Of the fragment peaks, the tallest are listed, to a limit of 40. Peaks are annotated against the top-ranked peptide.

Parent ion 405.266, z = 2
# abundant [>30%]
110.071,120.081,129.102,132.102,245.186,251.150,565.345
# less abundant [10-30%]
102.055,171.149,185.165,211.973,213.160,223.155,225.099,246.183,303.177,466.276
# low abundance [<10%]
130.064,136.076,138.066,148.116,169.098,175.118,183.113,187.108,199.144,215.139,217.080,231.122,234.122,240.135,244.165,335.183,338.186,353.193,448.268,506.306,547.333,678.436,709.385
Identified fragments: 110.071 H immonium; 132.102 y1; 185.165 int(IV-CO); 213.160 int(IV); 223.155 int(HI-CO); 245.186 y2; 251.150 int(HI); 335.183 b3-H2O; 353.193 b3; 448.268 b4-H2O; 466.276 b4; 547.333 b5-H2O; 565.345 b5; 678.436 b6
Candidate: SKHIVIL (confidence 90%)
PTMs: none
Formula: C38H68N10O9
Theoretical neutral mass: 808.5171 Da
Cleavages seen: 4 of 6
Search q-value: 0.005
Observed mass: 808.517 Da
Peptide ends: one end was not made by the enzyme

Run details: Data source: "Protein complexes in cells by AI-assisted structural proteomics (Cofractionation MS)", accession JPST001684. The specimen is from Bacillus subtilis subsp. subtilis str. 168. Protein digestion was performed with trypsin. Spectra from Q Exactive.